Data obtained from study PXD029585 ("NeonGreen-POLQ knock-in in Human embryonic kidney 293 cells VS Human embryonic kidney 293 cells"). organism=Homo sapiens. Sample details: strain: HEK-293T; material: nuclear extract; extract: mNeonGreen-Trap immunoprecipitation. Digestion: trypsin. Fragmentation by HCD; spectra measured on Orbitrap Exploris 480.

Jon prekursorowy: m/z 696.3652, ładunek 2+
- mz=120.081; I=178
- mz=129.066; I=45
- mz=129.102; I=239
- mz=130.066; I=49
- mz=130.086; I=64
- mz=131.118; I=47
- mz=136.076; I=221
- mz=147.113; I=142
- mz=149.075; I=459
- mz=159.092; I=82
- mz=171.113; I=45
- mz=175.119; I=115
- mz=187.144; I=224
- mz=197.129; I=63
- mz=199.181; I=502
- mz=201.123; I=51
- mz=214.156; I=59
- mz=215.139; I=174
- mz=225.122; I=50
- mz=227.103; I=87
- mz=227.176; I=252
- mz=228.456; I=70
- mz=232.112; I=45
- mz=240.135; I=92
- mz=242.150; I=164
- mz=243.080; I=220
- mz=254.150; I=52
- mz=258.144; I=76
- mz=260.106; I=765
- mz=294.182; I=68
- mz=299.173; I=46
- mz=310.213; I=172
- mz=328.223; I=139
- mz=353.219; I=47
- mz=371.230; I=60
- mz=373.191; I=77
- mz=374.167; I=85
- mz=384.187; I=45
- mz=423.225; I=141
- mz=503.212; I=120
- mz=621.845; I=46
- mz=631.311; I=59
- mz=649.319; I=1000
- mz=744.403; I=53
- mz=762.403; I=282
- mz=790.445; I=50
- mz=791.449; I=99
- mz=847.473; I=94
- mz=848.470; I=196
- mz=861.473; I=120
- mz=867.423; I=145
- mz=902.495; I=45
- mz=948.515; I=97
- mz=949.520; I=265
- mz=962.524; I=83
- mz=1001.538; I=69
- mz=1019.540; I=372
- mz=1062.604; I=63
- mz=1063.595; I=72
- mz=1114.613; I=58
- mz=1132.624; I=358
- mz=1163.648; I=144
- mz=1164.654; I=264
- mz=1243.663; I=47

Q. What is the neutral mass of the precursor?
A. 1390.716 Da, where the mass equals 2 times (m/z − 1.00728).

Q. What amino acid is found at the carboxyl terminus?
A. Lysine, K.

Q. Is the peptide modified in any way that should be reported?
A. No, none to report.

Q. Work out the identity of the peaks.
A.
y1+	147.113
y3+	423.225
y5+	649.319
y6+	762.403
y7+	861.473
y8+	962.524
y9+	1019.540
y10+	1132.624
b2+	260.106
b3+	373.191
y1-H2O+	129.102
y1-NH3+	130.086
y2-H2O+	258.144
y5-H2O+	631.311
y9-H2O+	1001.538
y10-H2O+	1114.613
y11-NH3+	1243.663
y11-H2O++	621.845
b2-NH3+	243.080
a2+	232.112
internal LG	171.113
internal TV	201.123
internal QL-CO	214.156
internal PE	227.103
internal QL	242.150
internal QLG	299.173
internal VLP	310.213
internal LGTV	371.230
internal PEFE	503.212
immonium F	120.081

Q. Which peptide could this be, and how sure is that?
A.
* MQLGTVLPEFEK (confidence 0.99)
Probably mixed in: IITLTGPTNAIFK (2+, m/z 694.91): b2+ 227.176, y2+ 294.182, b3+ 328.223, y7+ 790.445, y8+ 847.473, y9+ 948.515